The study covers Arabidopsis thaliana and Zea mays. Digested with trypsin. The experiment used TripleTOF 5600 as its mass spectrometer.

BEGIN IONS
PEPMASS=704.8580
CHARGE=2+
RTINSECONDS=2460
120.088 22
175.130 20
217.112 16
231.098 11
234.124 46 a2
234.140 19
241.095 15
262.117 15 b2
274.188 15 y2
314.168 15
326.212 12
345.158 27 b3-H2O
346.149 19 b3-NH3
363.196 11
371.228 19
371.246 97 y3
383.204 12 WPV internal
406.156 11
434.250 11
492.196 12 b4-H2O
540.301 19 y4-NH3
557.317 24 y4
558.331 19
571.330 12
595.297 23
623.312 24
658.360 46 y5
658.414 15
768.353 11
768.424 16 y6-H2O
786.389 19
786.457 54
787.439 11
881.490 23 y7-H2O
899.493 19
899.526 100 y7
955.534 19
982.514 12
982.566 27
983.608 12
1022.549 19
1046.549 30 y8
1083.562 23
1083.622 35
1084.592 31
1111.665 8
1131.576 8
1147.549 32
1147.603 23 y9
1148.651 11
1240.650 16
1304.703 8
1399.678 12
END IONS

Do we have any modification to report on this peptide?
Yes, the peptide carries oxidation on M4.

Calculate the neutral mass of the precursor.
1407.701 Da [(m/z − 1.00728) × 2].

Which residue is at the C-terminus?
R = arginine.

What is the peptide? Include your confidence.
NFTM[Oxidation]LQTWPVR
Confidence: 99%